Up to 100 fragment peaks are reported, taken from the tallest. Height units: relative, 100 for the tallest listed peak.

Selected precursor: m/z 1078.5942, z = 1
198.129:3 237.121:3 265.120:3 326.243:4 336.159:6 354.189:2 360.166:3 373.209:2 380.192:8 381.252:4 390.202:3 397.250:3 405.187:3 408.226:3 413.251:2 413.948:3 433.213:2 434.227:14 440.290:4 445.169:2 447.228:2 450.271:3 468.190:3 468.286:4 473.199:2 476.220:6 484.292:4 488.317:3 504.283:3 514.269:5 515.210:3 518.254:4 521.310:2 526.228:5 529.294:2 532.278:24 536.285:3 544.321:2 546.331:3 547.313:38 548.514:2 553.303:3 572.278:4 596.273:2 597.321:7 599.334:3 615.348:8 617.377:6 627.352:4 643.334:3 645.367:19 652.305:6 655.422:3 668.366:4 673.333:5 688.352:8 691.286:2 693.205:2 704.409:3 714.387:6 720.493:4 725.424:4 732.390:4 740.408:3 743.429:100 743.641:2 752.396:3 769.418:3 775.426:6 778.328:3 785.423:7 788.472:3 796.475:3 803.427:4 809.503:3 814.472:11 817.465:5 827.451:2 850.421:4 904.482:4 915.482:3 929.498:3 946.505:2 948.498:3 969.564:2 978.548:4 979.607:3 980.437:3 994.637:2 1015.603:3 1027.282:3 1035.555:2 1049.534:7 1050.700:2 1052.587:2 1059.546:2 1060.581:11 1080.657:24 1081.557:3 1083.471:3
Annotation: 237.121 is a2, 265.120 is b2, 336.159 is b3, 381.252 is int APVI, 397.250 is int PVIS, 433.213 is b4, 434.227 is y4, 468.286 is int PVISA, 504.283 is a5, 514.269 is b5-H2O, 529.294 is y5-H2O, 532.278 is b5, 547.313 is y5, 597.321 is int PVISAE, 617.377 is a6, 627.352 is b6-H2O, 645.367 is b6, 704.409 is a7, 714.387 is b7-H2O, 725.424 is y7-H2O, 732.390 is b7, 743.429 is y7, 785.423 is b8-H2O, 796.475 is y8-H2O, 803.427 is b8, 814.472 is y8, 1060.581 is prec-H2O
Top candidate: TYAPVISAEK
Chance of being right: 99%
Theoretical neutral mass: 1077.5706 Da
Share of listed intensity explained: 53%
Backbone bonds with an ion: 7 of 9
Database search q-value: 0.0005
Residues the ladder does not order: T1-Y2, E9-K10

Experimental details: The sample analysed here came from Homo sapiens. Conditions of this sample: material: pancreatic islets; clinical group: non-diabetic donor; treatment: none (untreated); extract: HLA class I-bound peptides (W6/32 immunoprecipitation). The experiment did not involve protease digestion of the sample. The data come from timsTOF SCP.